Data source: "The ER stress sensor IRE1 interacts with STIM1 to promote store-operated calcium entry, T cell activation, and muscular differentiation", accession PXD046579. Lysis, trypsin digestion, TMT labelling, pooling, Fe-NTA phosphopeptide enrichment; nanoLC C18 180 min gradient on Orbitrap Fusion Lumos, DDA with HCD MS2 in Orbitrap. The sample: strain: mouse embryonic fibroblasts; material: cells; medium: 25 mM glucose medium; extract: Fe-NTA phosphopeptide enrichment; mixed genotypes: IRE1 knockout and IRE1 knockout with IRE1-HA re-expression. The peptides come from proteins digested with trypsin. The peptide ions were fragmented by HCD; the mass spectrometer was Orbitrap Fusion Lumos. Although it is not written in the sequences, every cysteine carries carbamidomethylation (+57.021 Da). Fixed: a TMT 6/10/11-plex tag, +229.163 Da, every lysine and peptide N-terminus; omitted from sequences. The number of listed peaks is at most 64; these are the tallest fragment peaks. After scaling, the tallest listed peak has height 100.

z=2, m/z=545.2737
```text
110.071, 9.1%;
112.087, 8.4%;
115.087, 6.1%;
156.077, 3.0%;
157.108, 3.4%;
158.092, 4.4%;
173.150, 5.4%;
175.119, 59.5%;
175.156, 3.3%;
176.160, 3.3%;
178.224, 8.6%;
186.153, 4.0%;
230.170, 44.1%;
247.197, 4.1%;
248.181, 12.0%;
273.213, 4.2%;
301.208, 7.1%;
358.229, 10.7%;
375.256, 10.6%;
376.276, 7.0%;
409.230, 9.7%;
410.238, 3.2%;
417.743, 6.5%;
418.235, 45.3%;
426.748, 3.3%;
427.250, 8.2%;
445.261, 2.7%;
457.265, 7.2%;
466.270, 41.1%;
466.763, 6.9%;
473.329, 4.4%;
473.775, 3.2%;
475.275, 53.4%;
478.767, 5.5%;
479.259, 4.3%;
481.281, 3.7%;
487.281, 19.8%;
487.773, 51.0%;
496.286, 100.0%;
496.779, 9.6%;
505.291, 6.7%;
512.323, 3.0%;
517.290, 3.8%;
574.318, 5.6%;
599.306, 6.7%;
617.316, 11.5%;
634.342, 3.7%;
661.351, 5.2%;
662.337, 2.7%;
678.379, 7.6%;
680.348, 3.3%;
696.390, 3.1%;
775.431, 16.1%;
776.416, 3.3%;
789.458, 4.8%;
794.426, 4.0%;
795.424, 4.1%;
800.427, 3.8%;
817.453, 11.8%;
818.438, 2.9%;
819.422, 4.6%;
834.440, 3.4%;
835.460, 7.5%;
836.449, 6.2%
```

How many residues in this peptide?
Length: 7 residues.

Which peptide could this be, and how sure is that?
AGSFS[Phospho]RR [95%]

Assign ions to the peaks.
| m/z | ion |
|---|---|
| 112.09 | immonium R-NH3 |
| 157.11 | y1-H2O |
| 158.09 | y1-NH3 |
| 175.12 | y1 |
| 230.17 | tag ion |
| 273.21 | a1 |
| 301.21 | b1 |
| 358.23 | b2 |
| 409.23 | b6-H3PO4²⁺ |
| 427.25 | b3-H2O |
| 445.26 | b3 |
| 496.29 | precursor-H3PO4²⁺ |
| 574.32 | b4-H2O |
| 634.34 | y5-H3PO4 |
| 661.35 | b5-H3PO4 |
| 817.45 | b6-H3PO4 |

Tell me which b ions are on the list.
b1, b2 and b3.

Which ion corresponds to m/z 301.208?
m/z 301.208 = b1; the first residue (A), charge 1+.